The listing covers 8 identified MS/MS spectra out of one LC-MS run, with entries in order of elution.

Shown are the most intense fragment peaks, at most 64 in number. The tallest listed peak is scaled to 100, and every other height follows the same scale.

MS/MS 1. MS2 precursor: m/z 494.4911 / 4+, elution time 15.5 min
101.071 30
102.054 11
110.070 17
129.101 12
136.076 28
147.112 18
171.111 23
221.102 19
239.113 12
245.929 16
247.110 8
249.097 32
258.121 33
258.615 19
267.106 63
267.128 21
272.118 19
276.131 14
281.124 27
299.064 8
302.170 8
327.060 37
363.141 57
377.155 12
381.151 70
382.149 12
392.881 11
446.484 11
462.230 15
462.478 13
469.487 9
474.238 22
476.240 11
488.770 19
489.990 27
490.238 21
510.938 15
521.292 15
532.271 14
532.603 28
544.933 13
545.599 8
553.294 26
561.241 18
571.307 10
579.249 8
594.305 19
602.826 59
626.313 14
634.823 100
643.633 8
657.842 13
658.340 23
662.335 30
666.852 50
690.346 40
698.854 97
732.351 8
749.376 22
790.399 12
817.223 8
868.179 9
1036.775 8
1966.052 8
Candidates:
  EHNPTQYEERM[Oxidation]RIQK, 99%
Matched intensity: 64% | From protein: Integrin-linked kinase-associated serine/threonine phosphatase 2C (ILKAP, Q9H0C8) | Precursor neutral mass: 1973.935 Da
Assignments:
634.82	y9(2+)
698.85	y10(2+)
381.15	b3
267.11	b2
602.83	y9-64(2+)
363.14	b3-18
666.85	y10-64(2+)
690.35	y10-17(2+)
249.10	b2-18
101.07	imm(Q)
136.08	imm(Y)
281.12	b5-18(2+)
489.99	parent-18(4+)
553.29	y8(2+)
749.38	y11(2+)
490.24	parent-17(4+)
488.77	y7(2+)
561.24	b5-18
147.11	y1
110.07	imm(H)
462.23	y14(4+)
521.29	y8-64(2+)
626.31	y9-17(2+)
532.27	y12(3+)
462.48	y14(4+)+i
239.11	a2
129.10	y1-18
102.05	a1
579.25	b5

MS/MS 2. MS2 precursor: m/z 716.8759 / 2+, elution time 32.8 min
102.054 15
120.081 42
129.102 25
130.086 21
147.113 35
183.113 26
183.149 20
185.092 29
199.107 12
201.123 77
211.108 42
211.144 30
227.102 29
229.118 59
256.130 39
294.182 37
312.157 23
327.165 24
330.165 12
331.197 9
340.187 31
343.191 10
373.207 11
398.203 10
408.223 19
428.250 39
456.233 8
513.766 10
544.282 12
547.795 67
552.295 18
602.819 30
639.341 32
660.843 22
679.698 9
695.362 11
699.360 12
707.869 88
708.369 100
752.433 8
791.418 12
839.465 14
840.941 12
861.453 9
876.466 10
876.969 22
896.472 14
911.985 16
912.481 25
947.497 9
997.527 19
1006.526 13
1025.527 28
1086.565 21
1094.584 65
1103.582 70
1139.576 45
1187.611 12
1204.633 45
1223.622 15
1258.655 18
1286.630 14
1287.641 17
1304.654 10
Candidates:
  [Acetyl]-SVTPERIAENFK, 99%
Matched intensity: 58% | From protein: Aldo-keto reductase family 1 member B1 (AKR1B1, P15121) | Precursor neutral mass: 1431.737 Da
Assignments:
708.37	parent-17(2+)
707.87	parent-18(2+)
201.12	a2
1103.58	y9
229.12	b2
1139.58	b10
1204.63	y10
211.11	b2-18
120.08	imm(F)
294.18	y2
147.11	y1
602.82	y10(2+)
227.10	int(PE)
1025.53	b9
129.10	y1-18
312.16	b3-18
1086.57	y9-17
130.09	y1-17
997.53	a9
408.22	y3
552.30	y9(2+)
1287.64	b11+i
102.05	a1
1286.63	b11
896.47	b8
1006.53	y8
199.11	int(TP)
1187.61	y10-17
330.17	b3

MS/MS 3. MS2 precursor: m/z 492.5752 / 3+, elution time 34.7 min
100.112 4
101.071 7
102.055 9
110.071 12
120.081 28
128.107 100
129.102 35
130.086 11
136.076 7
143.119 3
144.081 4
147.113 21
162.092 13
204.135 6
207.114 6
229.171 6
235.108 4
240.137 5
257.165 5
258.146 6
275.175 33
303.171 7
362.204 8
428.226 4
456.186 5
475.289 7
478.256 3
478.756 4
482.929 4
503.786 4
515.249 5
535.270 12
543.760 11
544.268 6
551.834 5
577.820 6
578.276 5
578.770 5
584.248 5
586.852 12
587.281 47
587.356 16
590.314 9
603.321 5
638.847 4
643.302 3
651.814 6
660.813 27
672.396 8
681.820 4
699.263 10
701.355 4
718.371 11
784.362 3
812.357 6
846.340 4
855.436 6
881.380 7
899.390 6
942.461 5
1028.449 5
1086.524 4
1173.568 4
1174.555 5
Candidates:
  [Acetyl]-IFSGSSHQDLSQK, 99%
Matched intensity: 67% | Precursor neutral mass: 1474.704 Da
Assignments:
128.11	a1
587.28	y11(2+)
129.10	y1-18
275.18	y2
120.08	imm(F)
660.81	y12(2+)
147.11	y1
110.07	imm(H)
718.37	y6
130.09	y1-17
543.76	y10(2+)
590.31	y5
362.20	y3
475.29	y4
303.17	b2
101.07	imm(Q)
207.11	int(FS-28)
258.15	y2-17
855.44	y7
651.81	y12-18(2+)
578.77	y11-17(2+)
578.28	y11-18(2+)
515.25	y9(2+)
942.46	y8
1086.52	y10
1173.57	y11
701.36	y6-17
235.11	int(FS)
428.23	y7(2+)

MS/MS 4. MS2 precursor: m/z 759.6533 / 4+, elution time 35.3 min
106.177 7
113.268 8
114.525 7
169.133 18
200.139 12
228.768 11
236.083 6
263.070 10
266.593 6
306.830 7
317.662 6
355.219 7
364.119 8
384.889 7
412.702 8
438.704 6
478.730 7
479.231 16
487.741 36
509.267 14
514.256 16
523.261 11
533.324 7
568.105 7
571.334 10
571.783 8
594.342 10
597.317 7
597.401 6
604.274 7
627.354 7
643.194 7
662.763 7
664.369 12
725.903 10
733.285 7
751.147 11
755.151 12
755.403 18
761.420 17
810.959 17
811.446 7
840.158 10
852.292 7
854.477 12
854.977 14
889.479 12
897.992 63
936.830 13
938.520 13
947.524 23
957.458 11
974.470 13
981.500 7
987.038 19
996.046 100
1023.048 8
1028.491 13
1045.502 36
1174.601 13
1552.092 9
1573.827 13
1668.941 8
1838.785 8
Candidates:
  QVQRVTM[Oxidation]DAPVSSVALRQSGGYVATIGTK, 90%
Matched intensity: 67% | From protein: Regucalcin (RGN, Q15493) | Precursor neutral mass: 3034.584 Da
Assignments:
996.05	y20(2+)
897.99	y18(2+)
487.74	b8(2+)
1045.50	b9
947.52	y19(2+)
987.04	y20-18(2+)
755.40	parent-17(4+)
761.42	y15(2+)
810.96	y16(2+)
479.23	b8-17(2+)
514.26	b9-18(2+)
854.98	y17(2+)+i
936.83	y27(3+)
938.52	y19-18(2+)
1028.49	b9-17
974.47	b8
755.15	parent-18(4+)
664.37	y20(3+)
889.48	y18-17(2+)
854.48	y17(2+)
200.14	a2
957.46	b8-17
523.26	b9(2+)
594.34	b5-17
263.07	int(M[Oxidation]D)
725.90	y14(2+)
364.12	int(TM[Oxidation]D)
571.78	b10(2+)
1023.05	y21-17(2+)
478.73	b8-18(2+)

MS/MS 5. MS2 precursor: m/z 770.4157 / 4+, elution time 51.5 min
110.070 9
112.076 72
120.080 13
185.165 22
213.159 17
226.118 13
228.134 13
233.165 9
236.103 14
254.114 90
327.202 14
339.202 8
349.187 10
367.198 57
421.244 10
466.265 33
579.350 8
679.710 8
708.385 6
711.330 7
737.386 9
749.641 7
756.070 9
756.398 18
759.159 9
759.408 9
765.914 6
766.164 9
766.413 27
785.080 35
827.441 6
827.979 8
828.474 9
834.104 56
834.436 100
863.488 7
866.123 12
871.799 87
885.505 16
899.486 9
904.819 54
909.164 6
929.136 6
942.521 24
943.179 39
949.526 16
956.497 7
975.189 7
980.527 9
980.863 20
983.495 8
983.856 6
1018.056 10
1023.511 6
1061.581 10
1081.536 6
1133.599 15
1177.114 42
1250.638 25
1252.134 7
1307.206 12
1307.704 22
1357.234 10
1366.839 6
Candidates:
  [Acetyl]-PNIVLFSGSSHQDLSQRVADRLGLELGK, 90%
Matched intensity: 80% | From protein: Ribose-phosphate pyrophosphokinase 2 (PRPS2, P11908) | Precursor neutral mass: 3077.634 Da
Assignments:
834.44	y23(3+)+i
254.11	b2
871.80	y24(3+)
112.08	a1
367.20	b3
834.10	y23(3+)
904.82	y25(3+)
1177.11	y22(2+)
785.08	y22(3+)
466.27	b4
766.41	parent-17(4+)+i
1250.64	y23(2+)
942.52	y26(3+)
185.17	int(IV-28)
980.86	y27(3+)+i
756.40	y21(3+)+i
213.16	int(IV)
885.51	y16(2+)
949.53	y17(2+)
1133.60	y21(2+)
236.10	b2-18
327.20	int(NIV)
226.12	a2
120.08	imm(F)
228.13	int(NI)
1018.06	y18(2+)
1061.58	y19(2+)
349.19	b3-18
828.47	y15(2+)+i
980.53	y27(3+)
766.16	parent-17(4+)
756.07	y21(3+)
110.07	imm(H)
827.98	y15(2+)
579.35	b5
339.20	a3
1252.13	b23-17(2+)
765.91	parent-18(4+)

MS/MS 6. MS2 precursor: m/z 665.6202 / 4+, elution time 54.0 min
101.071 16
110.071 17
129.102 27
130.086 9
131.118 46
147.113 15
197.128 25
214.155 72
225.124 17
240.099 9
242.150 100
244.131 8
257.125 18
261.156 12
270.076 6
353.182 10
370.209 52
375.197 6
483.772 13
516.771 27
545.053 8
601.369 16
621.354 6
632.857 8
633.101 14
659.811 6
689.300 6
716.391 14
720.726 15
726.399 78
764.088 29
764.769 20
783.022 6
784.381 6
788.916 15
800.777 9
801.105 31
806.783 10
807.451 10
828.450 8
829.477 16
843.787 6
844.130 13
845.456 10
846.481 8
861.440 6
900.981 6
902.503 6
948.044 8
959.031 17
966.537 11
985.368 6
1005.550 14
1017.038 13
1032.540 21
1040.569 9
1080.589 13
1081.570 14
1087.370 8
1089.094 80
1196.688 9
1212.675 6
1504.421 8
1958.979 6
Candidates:
  LQQLPADFGRLVNLQHLDLLNNK, 99%
Matched intensity: 59% | From protein: Leucine-rich repeat-containing protein 59 (LRRC59, Q96AG4) | Precursor neutral mass: 2658.452 Da
Assignments:
242.15	b2
1089.09	y19(2+)
726.40	y19(3+)
214.16	a2
370.21	b3
764.09	y20(3+)
129.10	y1-18
257.13	int(QQ)
225.12	b2-17
110.07	imm(H)
601.37	y5
101.07	imm(Q)
829.48	y7
147.11	y1
716.39	y6
483.77	y8(2+)
1080.59	y19-17(2+)
261.16	y2
966.54	y8
353.18	b3-17
806.78	y21(3+)
130.09	y1-17
1040.57	y18(2+)
244.13	y2-17
375.20	y3

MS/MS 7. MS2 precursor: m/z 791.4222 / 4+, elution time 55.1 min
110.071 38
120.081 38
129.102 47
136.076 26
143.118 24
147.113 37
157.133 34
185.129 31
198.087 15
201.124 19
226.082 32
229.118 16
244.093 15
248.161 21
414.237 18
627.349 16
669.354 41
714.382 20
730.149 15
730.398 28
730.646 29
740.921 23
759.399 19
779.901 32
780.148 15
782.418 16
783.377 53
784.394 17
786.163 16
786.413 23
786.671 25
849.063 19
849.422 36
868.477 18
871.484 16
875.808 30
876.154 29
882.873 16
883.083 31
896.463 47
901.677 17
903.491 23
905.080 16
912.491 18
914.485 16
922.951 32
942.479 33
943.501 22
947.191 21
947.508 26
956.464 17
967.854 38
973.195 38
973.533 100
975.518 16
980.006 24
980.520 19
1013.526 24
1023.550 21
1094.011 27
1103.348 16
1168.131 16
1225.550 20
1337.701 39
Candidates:
  [Carbamyl]-NSPLVSRLTLYDIAHTPGVAADLSHIETK picked at isotope +1, 90%
Matched intensity: 37% | From protein: Malate dehydrogenase, mitochondrial (MDH2, P40926) | Precursor neutral mass: 3161.660 Da (M+1 peak)
Assignments:
973.53	y27(3+)+i
129.10	y1-18
669.35	y13(2+)
1337.70	y13
973.20	y27(3+)
110.07	imm(H)
147.11	y1
942.48	y8
779.90	y15-17(2+)
730.65	y27(4+)+2i
730.40	y27(4+)+i
136.08	imm(Y)
786.67	parent-18(4+)
1013.53	y9
248.16	y2
714.38	y6
414.24	y7(2+)
627.35	y5
730.15	y27(4+)

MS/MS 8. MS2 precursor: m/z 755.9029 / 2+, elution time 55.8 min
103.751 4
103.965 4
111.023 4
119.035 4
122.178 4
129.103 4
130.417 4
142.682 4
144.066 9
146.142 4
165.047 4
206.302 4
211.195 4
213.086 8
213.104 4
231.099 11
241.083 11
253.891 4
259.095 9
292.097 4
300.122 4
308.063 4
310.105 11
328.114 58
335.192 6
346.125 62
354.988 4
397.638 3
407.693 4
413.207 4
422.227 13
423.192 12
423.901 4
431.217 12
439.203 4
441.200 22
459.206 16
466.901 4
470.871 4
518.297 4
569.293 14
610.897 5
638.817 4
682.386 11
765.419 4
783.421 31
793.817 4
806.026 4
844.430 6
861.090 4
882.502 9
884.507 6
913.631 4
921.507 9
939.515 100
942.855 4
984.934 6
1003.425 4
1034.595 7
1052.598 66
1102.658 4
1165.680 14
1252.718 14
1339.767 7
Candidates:
  [Acetyl]-ESSIIGVTLFSSTK, 99%
Matched intensity: 75% | From protein: Quinone oxidoreductase (CRYZ, Q08257) | Precursor neutral mass: 1509.791 Da
Assignments:
939.52	y9
1052.60	y10
346.13	b3
328.11	b3-18
783.42	y7
441.20	b4-18
459.21	b4
1252.72	y12
569.29	y5
1165.68	y11
422.23	y4
431.22	a4
241.08	b2-18
682.39	y6
231.10	a2
882.50	y8
144.07	a1
921.51	y9-18
259.10	b2
1339.77	y13
1034.60	y10-18
335.19	y3
765.42	y7-18
518.30	y10-17(2+)
129.10	y1-18

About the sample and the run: Species of origin: Homo sapiens. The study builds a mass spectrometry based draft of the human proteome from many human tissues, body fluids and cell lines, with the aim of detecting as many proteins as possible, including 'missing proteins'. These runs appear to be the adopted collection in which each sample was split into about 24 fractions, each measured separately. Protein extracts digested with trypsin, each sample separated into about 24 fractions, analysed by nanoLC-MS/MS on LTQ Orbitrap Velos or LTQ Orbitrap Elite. The protease here was trypsin. Peptide fragmentation: HCD.